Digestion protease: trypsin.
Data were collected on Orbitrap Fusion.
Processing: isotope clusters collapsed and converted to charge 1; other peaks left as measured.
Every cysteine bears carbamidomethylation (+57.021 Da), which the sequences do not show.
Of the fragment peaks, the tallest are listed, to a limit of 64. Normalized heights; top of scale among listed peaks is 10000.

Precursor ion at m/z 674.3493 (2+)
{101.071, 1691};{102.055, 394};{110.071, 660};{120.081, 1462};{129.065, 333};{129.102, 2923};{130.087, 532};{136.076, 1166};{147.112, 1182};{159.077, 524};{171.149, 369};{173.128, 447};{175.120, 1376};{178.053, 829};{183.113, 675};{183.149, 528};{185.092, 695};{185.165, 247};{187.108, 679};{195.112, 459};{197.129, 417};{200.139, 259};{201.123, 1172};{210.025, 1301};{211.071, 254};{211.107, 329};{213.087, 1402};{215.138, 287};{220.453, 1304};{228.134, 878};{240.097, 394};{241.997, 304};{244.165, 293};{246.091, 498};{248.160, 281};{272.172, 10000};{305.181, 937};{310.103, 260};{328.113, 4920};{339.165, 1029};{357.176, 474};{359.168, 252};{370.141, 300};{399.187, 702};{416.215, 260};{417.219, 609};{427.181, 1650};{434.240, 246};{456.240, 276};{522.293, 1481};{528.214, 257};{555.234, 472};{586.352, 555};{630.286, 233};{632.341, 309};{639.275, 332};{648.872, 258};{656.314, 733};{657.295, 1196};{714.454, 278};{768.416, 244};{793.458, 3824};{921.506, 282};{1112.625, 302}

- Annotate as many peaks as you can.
  y1 = 175.120, y2 = 272.172, y7 = 793.458, y8 = 921.506, b2 = 213.087, b3 = 328.113, b4 = 427.181, b5 = 555.234, b3-18 = 310.103, a2 = 185.092, a4 = 399.187, internal PP = 195.112, internal PV = 197.129, internal VQ-28 = 200.139, internal VQ = 228.134, internal PPVLD = 522.293, Imm-Q = 101.071

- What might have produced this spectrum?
  1. DPDVQPPVLDPR: 98%

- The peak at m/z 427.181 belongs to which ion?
  The peak at m/z 427.181 is the ion b4, which here means the first 4 residues (DPDV), charge 1+.

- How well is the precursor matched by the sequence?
  By calculation the m/z is 674.3488, which means an error of +0.8 ppm.

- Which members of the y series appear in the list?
  y1, y2, y7 and y8.